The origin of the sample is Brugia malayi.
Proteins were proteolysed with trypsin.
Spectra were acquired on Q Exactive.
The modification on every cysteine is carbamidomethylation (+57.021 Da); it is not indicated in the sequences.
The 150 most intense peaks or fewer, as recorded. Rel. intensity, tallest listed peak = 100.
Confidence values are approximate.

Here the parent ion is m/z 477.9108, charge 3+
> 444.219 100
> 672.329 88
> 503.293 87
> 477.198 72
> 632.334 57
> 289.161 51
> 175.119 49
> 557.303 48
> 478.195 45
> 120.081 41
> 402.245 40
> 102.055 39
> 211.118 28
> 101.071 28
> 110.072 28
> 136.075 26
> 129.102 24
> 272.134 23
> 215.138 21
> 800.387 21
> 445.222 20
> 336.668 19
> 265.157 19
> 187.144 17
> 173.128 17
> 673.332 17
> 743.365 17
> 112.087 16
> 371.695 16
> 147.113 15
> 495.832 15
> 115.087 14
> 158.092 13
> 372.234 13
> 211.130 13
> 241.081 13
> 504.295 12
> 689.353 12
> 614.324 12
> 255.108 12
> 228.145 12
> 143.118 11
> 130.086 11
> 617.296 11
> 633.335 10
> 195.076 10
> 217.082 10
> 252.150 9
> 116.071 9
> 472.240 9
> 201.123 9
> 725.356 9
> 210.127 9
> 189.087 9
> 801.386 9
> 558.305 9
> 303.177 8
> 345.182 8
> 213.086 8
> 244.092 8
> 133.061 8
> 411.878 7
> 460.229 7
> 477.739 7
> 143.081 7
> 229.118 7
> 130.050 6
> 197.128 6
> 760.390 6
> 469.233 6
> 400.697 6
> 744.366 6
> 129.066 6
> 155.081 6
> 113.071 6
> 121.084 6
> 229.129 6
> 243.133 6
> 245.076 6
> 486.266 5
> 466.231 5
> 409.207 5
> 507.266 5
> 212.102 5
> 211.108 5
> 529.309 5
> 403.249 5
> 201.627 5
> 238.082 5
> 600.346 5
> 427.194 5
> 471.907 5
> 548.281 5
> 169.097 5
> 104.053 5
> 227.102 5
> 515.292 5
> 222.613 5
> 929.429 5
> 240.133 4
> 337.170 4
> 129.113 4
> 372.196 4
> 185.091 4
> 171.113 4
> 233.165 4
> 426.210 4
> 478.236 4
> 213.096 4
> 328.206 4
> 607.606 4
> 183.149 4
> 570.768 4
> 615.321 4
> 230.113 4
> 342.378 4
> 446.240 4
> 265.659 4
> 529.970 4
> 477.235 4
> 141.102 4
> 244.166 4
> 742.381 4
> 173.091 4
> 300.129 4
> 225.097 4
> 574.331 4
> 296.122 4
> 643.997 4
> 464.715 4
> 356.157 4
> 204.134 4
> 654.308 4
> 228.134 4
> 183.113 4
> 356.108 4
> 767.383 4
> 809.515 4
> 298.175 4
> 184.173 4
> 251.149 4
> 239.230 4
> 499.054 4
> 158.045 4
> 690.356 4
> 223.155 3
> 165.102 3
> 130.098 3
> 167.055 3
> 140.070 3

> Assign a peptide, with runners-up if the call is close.
- ARTDLDQETLNR | 99%

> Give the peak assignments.
Q immonium (101.07) | E immonium (102.06) | R-NH3 immonium (112.09) | R immonium (129.11) | y1-NH3+ (158.09) | b3++ (165.10) | y1+ (175.12) | internal TL-CO (187.14) | internal TD-CO (189.09) | internal TL-H2O (197.13) | internal DL-CO (201.12) | b2-NH3+ (211.12) | internal TL (215.14) | internal TD (217.08) | b4++ (222.61) | internal LN (228.13) | b2+ (228.15) | internal DL (229.12) | internal DQ (244.09) | y4++ (252.15) | y2-NH3+ (272.13) | y2+ (289.16) | b6++ (336.67) | b6++ isotope (337.17) | y6-H2O++ (371.70) | y6-H2O++ isotope (372.20) | b7++ (400.70) | y3+ (402.25) | y3+ isotope (403.25) | b4-H2O+ (426.21) | b4-NH3+ (427.19) | b4+ (444.22) | b4+ isotope (445.22) | precursor-H2O+++ (471.91) | internal QETL (472.24) | y4-NH3+ (486.27) | y4+ (503.29) | y4+ isotope (504.30) | a5+ (529.31) | b5+ (557.30) | b5+ isotope (558.31) | y5-H2O+ (614.32) | y5+ (632.33) | y5+ isotope (633.34) | b6+ (672.33) | b6+ isotope (673.33) | y6-H2O+ (742.38) | y6-NH3+ (743.37) | y6-NH3+ isotope (744.37) | y6+ (760.39) | b7+ (800.39) | b7+ isotope (801.39) | b8+ (929.43)

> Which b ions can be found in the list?
b2, b3, b4, b5, b6, b7 and b8.

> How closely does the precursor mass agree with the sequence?
Calculated m/z: 477.9111; error: -0.6 ppm.

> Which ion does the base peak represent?
Peak m/z 444.219 -> b4+: the first 4 residues (ARTD), charge 1+.